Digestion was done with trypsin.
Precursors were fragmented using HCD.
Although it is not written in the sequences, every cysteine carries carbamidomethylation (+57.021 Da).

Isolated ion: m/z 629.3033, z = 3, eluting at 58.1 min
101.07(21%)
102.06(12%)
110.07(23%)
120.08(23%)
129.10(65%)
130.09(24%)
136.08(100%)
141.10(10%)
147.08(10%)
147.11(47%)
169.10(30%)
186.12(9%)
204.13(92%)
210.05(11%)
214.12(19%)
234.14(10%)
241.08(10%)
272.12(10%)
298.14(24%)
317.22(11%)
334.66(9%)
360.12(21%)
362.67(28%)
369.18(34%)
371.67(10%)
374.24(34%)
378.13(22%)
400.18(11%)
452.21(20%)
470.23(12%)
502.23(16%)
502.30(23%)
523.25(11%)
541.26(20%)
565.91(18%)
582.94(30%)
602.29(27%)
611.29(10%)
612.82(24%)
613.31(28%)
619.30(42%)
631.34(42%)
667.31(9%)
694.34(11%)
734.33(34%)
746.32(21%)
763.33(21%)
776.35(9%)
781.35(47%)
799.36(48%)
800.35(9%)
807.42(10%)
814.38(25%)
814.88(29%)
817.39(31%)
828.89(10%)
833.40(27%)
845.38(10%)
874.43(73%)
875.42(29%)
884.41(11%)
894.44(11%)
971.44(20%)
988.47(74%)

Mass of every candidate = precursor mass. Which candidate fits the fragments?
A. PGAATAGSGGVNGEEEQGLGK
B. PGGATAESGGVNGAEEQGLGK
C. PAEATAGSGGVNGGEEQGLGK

The peptide is PAEATAGSGGVNGGEEQGLGK (C).

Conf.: 99%
Explained peaks: y1 at 147.11 | y2 at 204.13 | y3 at 317.22 | y4 at 374.24 | y5 at 502.30 | y6 at 631.34 | y8 at 817.39 | y9 at 874.43 | y10 at 988.47 | b2 at 169.10 | b3 at 298.14 | b4 at 369.18 | b5 at 470.23 | b6 at 541.26 | b10 at 799.36 | y1-H2O at 129.10 | y1-NH3 at 130.09 | y2-H2O at 186.12 | y10-NH3 at 971.44 | b5-H2O at 452.21 | b6-H2O at 523.25 | b8-H2O at 667.31 | b10-H2O at 781.35 | a2 at 141.10 | VN internal at 214.12 | AEA internal at 272.12 | immonium Q at 101.07 | immonium E at 102.06